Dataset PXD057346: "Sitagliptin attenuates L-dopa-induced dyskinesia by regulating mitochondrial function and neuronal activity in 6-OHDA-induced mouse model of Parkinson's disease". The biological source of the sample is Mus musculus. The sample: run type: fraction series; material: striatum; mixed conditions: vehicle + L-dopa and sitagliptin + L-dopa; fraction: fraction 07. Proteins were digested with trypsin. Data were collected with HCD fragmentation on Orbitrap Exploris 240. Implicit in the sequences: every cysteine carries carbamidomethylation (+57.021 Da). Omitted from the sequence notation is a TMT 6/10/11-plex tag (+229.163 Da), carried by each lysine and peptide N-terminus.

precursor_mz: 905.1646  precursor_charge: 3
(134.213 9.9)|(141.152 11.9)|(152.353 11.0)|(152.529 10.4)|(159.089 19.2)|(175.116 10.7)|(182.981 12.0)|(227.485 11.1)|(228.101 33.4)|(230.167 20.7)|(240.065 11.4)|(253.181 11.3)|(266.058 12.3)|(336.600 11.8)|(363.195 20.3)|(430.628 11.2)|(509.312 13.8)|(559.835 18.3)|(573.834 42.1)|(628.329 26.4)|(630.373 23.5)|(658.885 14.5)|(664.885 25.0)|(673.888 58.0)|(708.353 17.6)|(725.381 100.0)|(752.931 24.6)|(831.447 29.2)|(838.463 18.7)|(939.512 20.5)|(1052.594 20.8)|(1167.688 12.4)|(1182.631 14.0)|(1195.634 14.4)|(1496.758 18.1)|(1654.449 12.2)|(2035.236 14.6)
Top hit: KDLTTELSWELTIPPEVQR
Estimated confidence: 99%
Close rivals: nothing close
Elemental formula: C117[13C]8H203N27[15N]2O37; Share of listed intensity explained: 61%; Bond coverage: 10 of 18; Protein: ER membrane protein complex subunit 1 (Emc1, Q8C7X2); Taxon: Mus musculus; Observed mass: 2712.472 Da; Residues whose order the peaks leave open: K1-T5, W9-E10, P15-Q18
Assigned peaks: imm W (159.089); y(1) (175.116); cleaved tag (230.167); y(6)^2 (363.195); b(5)^2 (509.312); b(6)^2 (573.834); y(5) (628.329); b(7)^2 (630.373); b(8)-H2O^2 (664.885); b(8)^2 (673.888); y(6)-NH3 (708.353); y(6) (725.381); b(10)^2 (831.447); y(7) (838.463); y(8) (939.512); y(9) (1052.594)